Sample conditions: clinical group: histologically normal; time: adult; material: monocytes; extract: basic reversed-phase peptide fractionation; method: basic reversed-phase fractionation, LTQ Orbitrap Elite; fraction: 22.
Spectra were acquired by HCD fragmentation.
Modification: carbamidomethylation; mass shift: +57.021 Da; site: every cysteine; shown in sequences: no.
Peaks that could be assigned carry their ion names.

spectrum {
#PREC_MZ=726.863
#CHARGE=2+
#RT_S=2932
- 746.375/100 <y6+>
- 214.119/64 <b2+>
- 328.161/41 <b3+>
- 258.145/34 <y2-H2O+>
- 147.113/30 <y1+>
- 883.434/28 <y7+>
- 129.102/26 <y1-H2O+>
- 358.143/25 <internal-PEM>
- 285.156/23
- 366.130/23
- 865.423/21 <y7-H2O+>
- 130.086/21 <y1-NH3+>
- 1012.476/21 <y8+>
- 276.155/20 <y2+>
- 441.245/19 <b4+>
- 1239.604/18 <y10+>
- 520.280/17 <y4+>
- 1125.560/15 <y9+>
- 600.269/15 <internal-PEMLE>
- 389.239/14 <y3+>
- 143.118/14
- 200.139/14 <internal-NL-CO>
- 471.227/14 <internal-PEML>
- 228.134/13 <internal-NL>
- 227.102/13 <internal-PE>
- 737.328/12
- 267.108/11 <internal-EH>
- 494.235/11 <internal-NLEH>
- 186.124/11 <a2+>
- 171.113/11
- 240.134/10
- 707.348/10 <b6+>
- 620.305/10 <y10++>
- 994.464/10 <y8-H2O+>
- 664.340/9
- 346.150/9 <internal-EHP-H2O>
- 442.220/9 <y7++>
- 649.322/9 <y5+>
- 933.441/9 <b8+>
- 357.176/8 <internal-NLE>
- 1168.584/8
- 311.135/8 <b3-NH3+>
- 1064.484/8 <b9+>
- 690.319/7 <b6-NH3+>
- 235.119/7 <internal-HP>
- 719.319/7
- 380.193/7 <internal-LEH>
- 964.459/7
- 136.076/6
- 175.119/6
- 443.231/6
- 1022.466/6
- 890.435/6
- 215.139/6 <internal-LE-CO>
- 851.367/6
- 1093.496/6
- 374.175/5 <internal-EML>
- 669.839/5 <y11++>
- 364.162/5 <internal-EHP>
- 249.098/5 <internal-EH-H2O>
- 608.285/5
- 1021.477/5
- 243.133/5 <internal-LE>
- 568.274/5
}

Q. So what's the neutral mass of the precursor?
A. 1451.711 Da. Working: subtract the proton mass 1.00728 from the m/z, then multiply by 2.

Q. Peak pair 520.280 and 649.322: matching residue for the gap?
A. That is a gap of 129.042, so it matches glutamate (E) (residue mass 129.043).

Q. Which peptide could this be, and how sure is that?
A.
1. [Carbamyl]-AVNLEHPEMLEK (0.99)

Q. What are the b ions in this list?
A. b2, b3, b4, b6, b8 and b9.